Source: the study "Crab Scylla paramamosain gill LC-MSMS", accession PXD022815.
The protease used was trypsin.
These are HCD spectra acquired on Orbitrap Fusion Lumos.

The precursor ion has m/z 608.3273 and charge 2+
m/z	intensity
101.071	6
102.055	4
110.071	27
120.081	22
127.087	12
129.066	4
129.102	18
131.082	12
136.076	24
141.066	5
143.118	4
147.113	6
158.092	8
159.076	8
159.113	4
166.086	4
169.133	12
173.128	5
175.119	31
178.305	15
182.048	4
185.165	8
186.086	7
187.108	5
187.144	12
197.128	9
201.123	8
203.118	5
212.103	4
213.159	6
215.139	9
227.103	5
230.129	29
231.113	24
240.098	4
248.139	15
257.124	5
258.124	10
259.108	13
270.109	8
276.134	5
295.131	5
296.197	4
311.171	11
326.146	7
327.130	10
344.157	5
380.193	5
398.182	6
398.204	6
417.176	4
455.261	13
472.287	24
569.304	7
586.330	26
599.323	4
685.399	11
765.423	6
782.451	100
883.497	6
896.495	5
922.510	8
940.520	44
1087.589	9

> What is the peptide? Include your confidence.
QFGTPVNPSIR (99%)

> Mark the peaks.
101.071 -> a1 | 120.081 -> F immonium | 131.082 -> int GT-CO | 141.066 -> int GT-H2O | 158.092 -> y1-NH3 | 159.076 -> int GT | 169.133 -> int PV-CO | 173.128 -> int SI-CO | 175.119 -> y1 | 197.128 -> int PV | 201.123 -> int SI | 212.103 -> int NP | 248.139 -> a2 | 258.124 -> b2-H2O | 259.108 -> b2-NH3 | 276.134 -> b2 | 311.171 -> int PVN | 398.204 -> int VNPS | 417.176 -> b4-NH3 | 455.261 -> y4-NH3 | 472.287 -> y4 | 569.304 -> y5-NH3 | 586.330 -> y5 | 599.323 -> precursor-H2O++ | 685.399 -> y6 | 765.423 -> y7-NH3 | 782.451 -> y7 | 883.497 -> y8 | 922.510 -> y9-H2O | 940.520 -> y9 | 1087.589 -> y10

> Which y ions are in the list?
y1, y4, y5, y6, y7, y8, y9 and y10.